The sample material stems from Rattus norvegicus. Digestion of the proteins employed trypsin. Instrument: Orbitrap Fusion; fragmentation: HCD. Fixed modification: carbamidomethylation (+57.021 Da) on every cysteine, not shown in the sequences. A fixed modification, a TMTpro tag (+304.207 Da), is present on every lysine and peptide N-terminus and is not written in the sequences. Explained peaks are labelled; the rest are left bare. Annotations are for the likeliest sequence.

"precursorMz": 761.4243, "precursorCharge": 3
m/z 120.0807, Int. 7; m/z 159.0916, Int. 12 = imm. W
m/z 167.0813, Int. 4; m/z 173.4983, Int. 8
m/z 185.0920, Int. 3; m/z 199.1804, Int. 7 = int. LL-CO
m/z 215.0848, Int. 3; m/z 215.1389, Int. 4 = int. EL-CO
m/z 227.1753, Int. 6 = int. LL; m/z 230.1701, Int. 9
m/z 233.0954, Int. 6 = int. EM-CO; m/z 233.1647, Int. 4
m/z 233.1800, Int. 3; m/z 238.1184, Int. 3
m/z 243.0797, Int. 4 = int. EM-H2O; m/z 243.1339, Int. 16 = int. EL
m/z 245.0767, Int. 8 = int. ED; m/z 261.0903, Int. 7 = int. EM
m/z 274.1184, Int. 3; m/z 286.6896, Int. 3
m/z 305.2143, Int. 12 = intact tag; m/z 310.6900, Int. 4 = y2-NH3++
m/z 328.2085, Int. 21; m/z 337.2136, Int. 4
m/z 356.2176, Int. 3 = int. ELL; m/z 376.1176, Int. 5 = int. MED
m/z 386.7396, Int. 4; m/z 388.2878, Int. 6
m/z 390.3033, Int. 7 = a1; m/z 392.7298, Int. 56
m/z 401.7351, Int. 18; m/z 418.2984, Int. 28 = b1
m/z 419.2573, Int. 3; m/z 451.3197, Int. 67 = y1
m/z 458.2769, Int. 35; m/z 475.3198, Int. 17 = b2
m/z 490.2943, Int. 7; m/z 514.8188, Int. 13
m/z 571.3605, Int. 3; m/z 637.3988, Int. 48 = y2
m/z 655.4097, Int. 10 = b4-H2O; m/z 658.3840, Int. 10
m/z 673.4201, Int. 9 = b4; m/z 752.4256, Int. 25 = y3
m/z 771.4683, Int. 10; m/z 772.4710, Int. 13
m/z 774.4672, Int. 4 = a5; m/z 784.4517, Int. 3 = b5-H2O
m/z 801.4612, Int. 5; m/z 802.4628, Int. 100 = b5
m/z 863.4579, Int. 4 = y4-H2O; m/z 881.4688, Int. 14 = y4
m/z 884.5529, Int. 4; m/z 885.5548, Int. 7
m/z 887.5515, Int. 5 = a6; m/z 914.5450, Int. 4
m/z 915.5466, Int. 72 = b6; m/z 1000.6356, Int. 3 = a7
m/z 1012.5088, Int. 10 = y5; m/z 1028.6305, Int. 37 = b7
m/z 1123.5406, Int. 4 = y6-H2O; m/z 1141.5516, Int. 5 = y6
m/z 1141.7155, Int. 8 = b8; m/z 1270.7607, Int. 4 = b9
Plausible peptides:
#1 IGPTELLIEMEDWK (prob. 0.99)
Elemental formula: C92[13C]14H170N18[15N]4O30S; Theoretical neutral mass: 2281.2525 Da; Matched intensity: 68%; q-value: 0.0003; Precursor neutral mass: 2281.251 Da; Stretches of unproven order: P3-T4